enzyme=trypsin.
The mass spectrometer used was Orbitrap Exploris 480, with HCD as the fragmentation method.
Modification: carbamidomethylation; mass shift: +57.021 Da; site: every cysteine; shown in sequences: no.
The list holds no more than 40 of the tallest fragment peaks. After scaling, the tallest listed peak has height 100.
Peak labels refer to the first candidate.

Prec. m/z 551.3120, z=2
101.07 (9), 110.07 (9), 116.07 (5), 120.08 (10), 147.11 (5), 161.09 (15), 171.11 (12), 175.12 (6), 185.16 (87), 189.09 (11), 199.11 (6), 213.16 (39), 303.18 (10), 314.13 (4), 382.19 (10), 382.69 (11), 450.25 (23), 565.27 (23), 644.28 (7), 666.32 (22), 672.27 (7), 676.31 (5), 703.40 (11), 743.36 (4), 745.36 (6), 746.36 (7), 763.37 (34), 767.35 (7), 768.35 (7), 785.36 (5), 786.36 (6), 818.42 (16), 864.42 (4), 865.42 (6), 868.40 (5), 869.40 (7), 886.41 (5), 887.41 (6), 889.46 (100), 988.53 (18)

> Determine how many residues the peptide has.
The peptide has 10 residues.

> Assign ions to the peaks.
147.11,y1 +K
703.40,y6
818.42,y7 +D
889.46,y8 +A
988.53,y9 +V
213.16,b2 +IV
743.36,b7
185.16,a2
171.11,internal VA

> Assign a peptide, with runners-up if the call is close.
IVADTENLVK
Reliability: high
Looks chimeric with: TSQMHSITPTDFAGR, charge 3, m/z 550.26; its peaks: y1 175.12, b2 189.09, y3 303.18, y4 450.25, y5 565.27, y6 666.32, b6 672.27, y7 763.37, b7 785.36, y8 864.42, b8 886.41